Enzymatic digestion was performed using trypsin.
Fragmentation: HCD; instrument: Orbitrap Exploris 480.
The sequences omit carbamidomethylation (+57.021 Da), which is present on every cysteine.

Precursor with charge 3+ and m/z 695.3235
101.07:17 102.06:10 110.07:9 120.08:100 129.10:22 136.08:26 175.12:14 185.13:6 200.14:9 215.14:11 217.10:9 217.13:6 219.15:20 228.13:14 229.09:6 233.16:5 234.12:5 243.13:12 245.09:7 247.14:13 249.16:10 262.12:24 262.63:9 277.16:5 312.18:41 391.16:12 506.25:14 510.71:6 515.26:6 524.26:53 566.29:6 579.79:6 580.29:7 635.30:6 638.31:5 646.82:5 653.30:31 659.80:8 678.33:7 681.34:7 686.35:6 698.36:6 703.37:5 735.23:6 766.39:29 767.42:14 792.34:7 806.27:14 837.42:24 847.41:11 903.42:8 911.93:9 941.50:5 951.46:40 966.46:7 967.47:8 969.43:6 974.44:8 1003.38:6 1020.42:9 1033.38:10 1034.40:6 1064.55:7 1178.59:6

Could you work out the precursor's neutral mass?
Evaluating 3 × (m/z − 1.00728) gives 2082.949 Da.

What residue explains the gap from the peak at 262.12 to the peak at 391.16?
With a residue mass of 129.04, glutamate (E) matches the gap of 129.04.

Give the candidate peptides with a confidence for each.
* FNECQLNNLNALEPDHR, probability 99%

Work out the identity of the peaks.
175.12 → y1
312.18 → y2
524.26 → y4
262.63 → y4++
653.30 → y5
766.39 → y6
837.42 → y7
951.46 → y8
1064.55 → y9
1178.59 → y10
646.82 → y11++
703.37 → y12++
847.41 → y14++
911.93 → y15++
262.12 → b2
391.16 → b3
792.34 → b6
1020.42 → b8
635.30 → y5-H2O
638.31 → y11-NH3++
903.42 → y15-NH3++
245.09 → b2-NH3
234.12 → a2
185.13 → internal AL
200.14 → internal LN-CO
215.14 → internal LE-CO
228.13 → internal LN
229.09 → internal NN
243.13 → internal LE
101.07 → imm Q
102.06 → imm E
110.07 → imm H
120.08 → imm F